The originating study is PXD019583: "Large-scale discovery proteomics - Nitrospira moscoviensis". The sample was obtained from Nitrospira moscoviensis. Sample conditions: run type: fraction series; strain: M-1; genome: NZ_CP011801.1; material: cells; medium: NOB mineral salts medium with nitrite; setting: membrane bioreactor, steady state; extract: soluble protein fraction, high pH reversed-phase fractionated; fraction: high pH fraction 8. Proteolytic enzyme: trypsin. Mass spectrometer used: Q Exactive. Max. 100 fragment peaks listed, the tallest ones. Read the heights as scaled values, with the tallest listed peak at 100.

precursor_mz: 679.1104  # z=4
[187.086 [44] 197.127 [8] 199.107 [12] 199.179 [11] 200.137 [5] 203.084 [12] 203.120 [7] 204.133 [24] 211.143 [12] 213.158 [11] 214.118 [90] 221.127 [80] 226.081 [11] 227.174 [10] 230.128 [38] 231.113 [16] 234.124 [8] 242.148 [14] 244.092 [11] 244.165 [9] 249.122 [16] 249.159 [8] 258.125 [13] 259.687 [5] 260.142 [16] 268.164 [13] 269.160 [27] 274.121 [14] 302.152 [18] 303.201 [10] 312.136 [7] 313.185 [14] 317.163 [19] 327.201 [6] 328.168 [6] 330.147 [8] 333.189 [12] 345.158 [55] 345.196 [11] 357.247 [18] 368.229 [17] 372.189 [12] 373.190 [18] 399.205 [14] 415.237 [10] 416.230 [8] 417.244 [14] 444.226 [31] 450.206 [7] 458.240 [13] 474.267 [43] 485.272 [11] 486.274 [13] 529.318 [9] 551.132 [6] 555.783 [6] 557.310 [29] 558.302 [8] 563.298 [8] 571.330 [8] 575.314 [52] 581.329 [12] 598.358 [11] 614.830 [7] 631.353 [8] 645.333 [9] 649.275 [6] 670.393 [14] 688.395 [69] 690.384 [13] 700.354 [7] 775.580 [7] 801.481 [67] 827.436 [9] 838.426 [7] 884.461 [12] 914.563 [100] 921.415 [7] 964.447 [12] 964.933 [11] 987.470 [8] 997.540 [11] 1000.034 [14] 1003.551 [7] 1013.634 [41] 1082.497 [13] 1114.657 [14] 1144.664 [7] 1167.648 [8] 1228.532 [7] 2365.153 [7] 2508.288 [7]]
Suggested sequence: AWPTMKPLLDAANHAVLGHGFEPLK
Match confidence: highly likely, 90%
Could also be: nothing close
PTMs: none; Formula: C126H193N33O32S; Calculated monoisotopic mass: 2712.4210 Da; Precursor mass error: -3.1 ppm; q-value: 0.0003; Source protein: Csm6 6H domain-containing protein (NITMOv2_4618, A0A0K2GJ71); Position in protein: 364-388; Organism: Nitrospira moscoviensis; Neutral mass: 2712.412 Da
Ion assignments:
- a2, 230.13
- b2, 258.13
- y9³⁺, 333.19
- y3, 357.25
- y11-H2O²⁺, 575.31
- y23⁴⁺, 614.83
- y6, 690.38
- y7, 827.44
- y16²⁺, 838.43
- y8, 884.46
- y9, 997.54
- y19²⁺, 1000.03
- y11, 1167.65
Probably co-isolated: AAAMVLIITGNVGK (2+, m/z 679.40): y2 204.13, b3 214.12, y3 303.20, b4 345.16, y4 417.24, b5 444.23, y5 474.27, b6 557.31, b7 670.39, y7 688.40, y8 801.48, y9 914.56, y10 1013.63, y11 1144.66